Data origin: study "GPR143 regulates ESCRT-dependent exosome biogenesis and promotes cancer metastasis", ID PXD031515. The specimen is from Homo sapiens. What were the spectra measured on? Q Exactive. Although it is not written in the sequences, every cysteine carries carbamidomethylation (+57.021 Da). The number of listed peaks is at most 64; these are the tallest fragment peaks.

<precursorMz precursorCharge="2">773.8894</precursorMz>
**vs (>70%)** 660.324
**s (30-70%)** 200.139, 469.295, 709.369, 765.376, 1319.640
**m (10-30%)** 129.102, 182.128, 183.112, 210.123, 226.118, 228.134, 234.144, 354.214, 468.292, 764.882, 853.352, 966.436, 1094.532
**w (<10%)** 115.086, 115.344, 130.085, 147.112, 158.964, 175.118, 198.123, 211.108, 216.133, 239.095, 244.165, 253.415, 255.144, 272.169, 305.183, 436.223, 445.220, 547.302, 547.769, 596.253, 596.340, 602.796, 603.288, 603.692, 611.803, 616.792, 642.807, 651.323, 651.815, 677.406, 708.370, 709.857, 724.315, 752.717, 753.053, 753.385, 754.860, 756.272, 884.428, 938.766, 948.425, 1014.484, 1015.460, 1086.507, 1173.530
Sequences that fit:
#1 QVPQKLEQCMASK | 0.99
Mods: only the fixed ones; Chemical formula: C64H111N19O21S2; Calculated mass: 1545.7643 Da; Mass error: -0.1 ppm; Intensity explained: 67%; From protein: Exocyst complex component 4 (EXOC4, Q96A65); Location: 136-148
What each peak is:
147.112 y1
234.144 y2
305.183 y3
436.223 y4
596.253 y5
724.315 y6
853.352 y7
966.436 y8
1094.532 y9
547.769 y9²⁺
611.803 y10²⁺
1319.640 y11
660.324 y11²⁺
709.857 y12²⁺
228.134 b2
129.102 y1-H2O
130.085 y1-NH3
216.133 y2-H2O
948.425 y8-H2O
602.796 y10-H2O²⁺
603.288 y10-NH3²⁺
651.323 y11-H2O²⁺
651.815 y11-NH3²⁺
210.123 b2-H2O
211.108 b2-NH3
200.139 a2
764.882 precursor-H2O²⁺
765.376 precursor-NH3²⁺
198.123 int. PQ-CO
226.118 int. PQ
354.214 int. PQK
596.340 int. PQKLE